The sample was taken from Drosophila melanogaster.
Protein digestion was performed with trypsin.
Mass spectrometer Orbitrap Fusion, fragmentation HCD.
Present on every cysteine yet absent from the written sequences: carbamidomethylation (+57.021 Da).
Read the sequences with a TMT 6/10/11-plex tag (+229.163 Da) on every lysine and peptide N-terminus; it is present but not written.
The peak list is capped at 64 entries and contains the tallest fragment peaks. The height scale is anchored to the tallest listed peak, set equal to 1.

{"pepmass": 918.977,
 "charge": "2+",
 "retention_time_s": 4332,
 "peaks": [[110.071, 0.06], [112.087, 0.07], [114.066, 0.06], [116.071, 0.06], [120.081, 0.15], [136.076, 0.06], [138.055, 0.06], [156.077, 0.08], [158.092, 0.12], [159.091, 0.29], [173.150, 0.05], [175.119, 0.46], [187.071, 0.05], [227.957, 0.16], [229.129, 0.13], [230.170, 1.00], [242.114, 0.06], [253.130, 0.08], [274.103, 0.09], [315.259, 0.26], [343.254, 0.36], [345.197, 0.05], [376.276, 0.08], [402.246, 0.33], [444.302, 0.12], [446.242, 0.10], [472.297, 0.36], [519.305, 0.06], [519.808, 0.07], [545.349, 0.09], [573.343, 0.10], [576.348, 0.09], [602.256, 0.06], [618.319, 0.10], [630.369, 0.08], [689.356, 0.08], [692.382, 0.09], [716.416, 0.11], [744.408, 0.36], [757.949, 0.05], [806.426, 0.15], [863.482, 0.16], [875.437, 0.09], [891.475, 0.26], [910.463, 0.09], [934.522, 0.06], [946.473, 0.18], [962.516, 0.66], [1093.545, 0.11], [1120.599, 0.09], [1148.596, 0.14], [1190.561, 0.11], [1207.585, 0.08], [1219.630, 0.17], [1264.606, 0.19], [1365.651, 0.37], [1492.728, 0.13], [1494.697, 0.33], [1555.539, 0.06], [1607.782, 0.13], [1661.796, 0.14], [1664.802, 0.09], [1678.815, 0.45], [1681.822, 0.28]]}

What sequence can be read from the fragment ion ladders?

The precursor sits at m/z 918.977 with charge 2+, so the neutral mass is 1835.939 Da.

We read the y series from the C-terminus, starting from water plus a proton (19.018):
y1 175.119: +156.101 = R
y(n) 402.246: +227.127 = a gap, perhaps A + R, or L/I + N, or Q + V
y(n) 618.319: +216.073 = a gap, perhaps D + T, or E + S
y(n) 689.356: +71.037 = A
y(n) 875.437: +186.081 = W
y(n) 946.473: +71.036 = A
y(n) 1093.545: +147.072 = F
y(n) 1207.585: +114.040 = N
y(n) 1264.606: +57.021 = G
y(n) 1365.651: +101.045 = T
y(n) 1494.697: +129.046 = E
Between the last y ion and the whole peptide (MH+): 342.25 = L/I with the terminal +229.16

Series: b; read from: N-terminus; start: a proton (1.007):
b1 343.254: +342.247 = L/I with the terminal +229.16
b2 472.297: +129.043 = E
b3 573.343: +101.046 = T
b4 630.369: +57.026 = G
b5 744.408: +114.039 = N
b6 891.475: +147.067 = F
b7 962.516: +71.041 = A
b8 1148.596: +186.080 = W
b9 1219.630: +71.034 = A
b(n) 1492.728: +273.098 = a gap, perhaps C(+57.02) + L/I, or S + W
Step from the final b ion to the whole peptide (MH+ - H2O): 326.21 = an unread stretch

The complement of y 402.246 lies 57.02 from b 1492.728: G
The complement of y 175.119 lies 170.11 from b 1492.728: a gap, perhaps A + V, or G + L/I

So far the sequence reads LETGNFAWA<216.073>G<170.11>R, with masses in place of the unread parts. I and L are not distinguished.

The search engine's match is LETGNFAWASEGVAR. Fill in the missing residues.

The gap of 216.073 is SE, calculated 216.075.
The gap of 170.11 is VA, calculated 170.106.
Total: 1835.937 Da calculated, 1835.939 Da from the precursor.

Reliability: very strong, 99%
Labelled peaks: imm R-NH3 at 112.087, imm F at 120.081, y1-NH3 at 158.092, imm W at 159.091, y1 at 175.119, internal EG at 187.071, y2-NH3 at 229.129, tag ion at 230.170, internal SEG at 274.103, a1 at 315.259, b1 at 343.254, y4 at 402.246, a2 at 444.302, b2 at 472.297, a3 at 545.349, b3 at 573.343, y6 at 618.319, b4 at 630.369, y7 at 689.356, a5 at 716.416, b5 at 744.408, a6 at 863.482, y8 at 875.437, b6 at 891.475, p-NH3++ at 910.463, a7 at 934.522, y9 at 946.473, b7 at 962.516, y10 at 1093.545, a8 at 1120.599, b8 at 1148.596, y11-NH3 at 1190.561, y11 at 1207.585, b9 at 1219.630, y12 at 1264.606, y13 at 1365.651, b12 at 1492.728, y14 at 1494.697